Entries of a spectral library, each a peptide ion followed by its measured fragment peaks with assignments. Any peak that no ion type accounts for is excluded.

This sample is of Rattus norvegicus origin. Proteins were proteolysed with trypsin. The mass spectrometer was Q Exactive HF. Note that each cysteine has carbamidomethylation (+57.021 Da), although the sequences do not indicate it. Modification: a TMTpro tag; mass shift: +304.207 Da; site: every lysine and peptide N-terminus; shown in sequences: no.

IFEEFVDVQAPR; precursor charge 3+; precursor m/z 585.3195
```text
112.087	1 (imm(R-NH3))
120.081	100 (imm(F))
169.097	2 (int AP)
175.119	6 (y1)
187.107	6 (int VD-CO)
215.102	5 (int VD)
219.149	6 (int FV-CO)
228.134	2 (int VQ)
241.082	3 (int EE-H2O)
247.144	2 (int FV)
249.123	3 (int FE-CO)
255.145	15 (y2-NH3)
259.092	3 (int EE)
272.172	10 (y2)
277.118	4 (int FE)
305.214	5 (intact tag)
326.182	4 (y3-NH3)
343.161	4 (int DVQ)
343.209	13 (y3)
362.171	3 (int FVD)
390.303	8 (a1)
406.160	1 (int FEE)
414.198	2 (int DVQA)
418.298	31 (b1)
453.256	2 (y4-H2O)
454.240	4 (y4-NH3)
471.267	24 (y4)
537.371	2 (a2)
565.366	26 (b2)
570.335	36 (y5)
666.413	5 (a3)
668.335	3 (y6-NH3)
685.362	78 (y6)
694.409	41 (b3)
784.430	35 (y7)
795.457	12 (a4)
805.441	2 (b4-H2O)
823.451	90 (b4)
931.498	14 (y8)
942.525	7 (a5)
952.510	2 (b5-H2O)
970.520	22 (b5)
1042.531	2 (y9-H2O)
1060.541	4 (y9)
1184.615	6 (b7)
```
P(correct): 99%

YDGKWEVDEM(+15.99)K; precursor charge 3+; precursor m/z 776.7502
```text
305.214	38 (intact tag)
440.282	16 (a1)
451.320	40 (y1)
468.277	21 (b1)
534.357	22 (y2-CH4SO)
583.304	74 (b2)
663.400	39 (y3-CH4SO)
727.398	21 (y3)
778.427	36 (y4-CH4SO)
842.422	19 (y4)
877.495	27 (y5-CH4SO)
941.492	14 (y5)
1006.538	21 (y6-CH4SO)
1072.629	28 (b4)
1192.618	21 (y7-CH4SO)
1230.712	17 (a5)
1258.708	24 (b5)
1359.755	17 (a6)
1387.750	73 (b6)
1458.824	18 (a7)
1486.819	38 (b7)
1601.846	100 (b8)
1681.939	52 (y9-CH4SO)
1702.894	25 (a9)
1730.887	42 (b9)
1745.938	24 (y9)
1796.966	19 (y10-CH4SO)
```
P(correct): 99%

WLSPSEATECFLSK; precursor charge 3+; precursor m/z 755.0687
```text
120.081	25 (imm(F))
155.082	3 (int AT-H2O)
167.081	4 (int SP-H2O)
173.092	3 (int AT)
185.092	5 (int SP)
213.087	3 (int TE-H2O)
231.098	4 (int TE)
280.111	11 (int CF-CO)
290.081	3 (int EC)
296.124	12 (int PSE-H2O)
305.214	8 (intact tag)
308.106	5 (int CF)
314.135	7 (int PSE)
385.172	6 (int PSEA)
421.190	2 (int CFL)
451.320	41 (y1)
463.298	2 (a1)
491.294	17 (b1)
538.352	92 (y2)
604.378	34 (b2)
633.426	4 (y3-H2O)
651.436	47 (y3)
663.416	3 (a3)
673.400	20 (b3-H2O)
691.410	100 (b3)
770.451	4 (b4-H2O)
798.504	22 (y4)
857.484	12 (b5-H2O)
875.494	20 (b5)
958.535	17 (y5)
976.543	4 (a6)
986.527	20 (b6-H2O)
1004.538	39 (b6)
1057.565	5 (b7-H2O)
1075.575	37 (b7)
1087.578	7 (y6)
1158.612	18 (b8-H2O)
1176.622	18 (b8)
1259.661	6 (y8)
1287.655	13 (b9-H2O)
1305.666	14 (b9)
1465.696	3 (b10)
```
P(correct): 99%

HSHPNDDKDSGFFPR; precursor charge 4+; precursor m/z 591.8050
```text
110.071	100 (imm(H))
120.081	20 (imm(F))
175.119	17 (y1)
255.145	17 (b4 3+)
272.172	11 (y2)
305.214	27 (intact tag)
414.278	12 (a1)
442.273	41 (b1)
501.310	11 (a2)
529.305	42 (b2)
623.329	17 (y5)
638.370	59 (a3)
648.353	22 (b3-H2O)
666.363	41 (b3)
686.865	7 (y9 2+)
710.362	24 (y6)
825.389	8 (y7)
989.491	7 (int PNDDKD)
```
P(correct): 99%

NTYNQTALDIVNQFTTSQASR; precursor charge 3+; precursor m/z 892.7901
```text
120.081	21 (imm(F))
136.076	28 (imm(Y))
175.119	17 (y1)
243.109	18 (int NQ)
305.215	33 (intact tag)
333.188	11 (y3)
419.258	12 (b1)
520.305	35 (b2)
548.279	18 (y5)
649.327	25 (y6)
655.373	13 (a3)
683.369	75 (b3)
750.374	51 (y7)
797.411	62 (b4)
897.441	62 (y8)
925.470	62 (b5)
1008.480	13 (y9-NH3)
1008.506	76 (b6-H2O)
1025.507	55 (y9)
1079.544	60 (b7-H2O)
1097.555	43 (b7)
1122.517	18 (y10-NH3)
1139.544	100 (y10)
1210.641	13 (b8)
1221.586	13 (y11-NH3)
1238.613	64 (y11)
1308.642	11 (b9-NH3)
1325.667	53 (b9)
1351.697	19 (y12)
1466.725	34 (y13)
1579.811	14 (y14)
```
P(correct): 99%